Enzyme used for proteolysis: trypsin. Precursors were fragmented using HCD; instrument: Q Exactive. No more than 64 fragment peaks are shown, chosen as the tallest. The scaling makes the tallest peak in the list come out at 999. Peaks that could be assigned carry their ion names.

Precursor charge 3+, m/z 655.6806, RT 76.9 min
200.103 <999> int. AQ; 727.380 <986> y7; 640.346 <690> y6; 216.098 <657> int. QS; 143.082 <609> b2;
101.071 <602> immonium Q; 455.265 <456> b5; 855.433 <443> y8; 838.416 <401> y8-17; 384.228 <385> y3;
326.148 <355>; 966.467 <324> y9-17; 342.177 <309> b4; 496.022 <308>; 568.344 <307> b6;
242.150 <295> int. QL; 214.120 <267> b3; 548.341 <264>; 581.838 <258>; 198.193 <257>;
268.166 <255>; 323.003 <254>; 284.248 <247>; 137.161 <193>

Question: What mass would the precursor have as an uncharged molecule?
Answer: 1964.020 Da. Working: subtract the proton mass 1.00728 from the m/z, then multiply by 3.

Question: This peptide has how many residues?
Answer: The peptide is 19 residues long.

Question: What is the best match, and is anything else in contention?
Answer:
1. AAAQLLQSQAQQSGAQQTK(+8), probability 99%

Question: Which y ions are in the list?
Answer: y3, y6, y7 and y8.

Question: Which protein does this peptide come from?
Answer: Septin-11 (SEPTIN11, Q9NVA2), residues 400 to 418.

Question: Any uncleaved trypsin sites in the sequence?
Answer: None present.

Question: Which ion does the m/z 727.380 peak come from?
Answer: The ion observed at m/z 727.380 is y7. It represents the last 7 residues (SGAQQTK), charge 1+.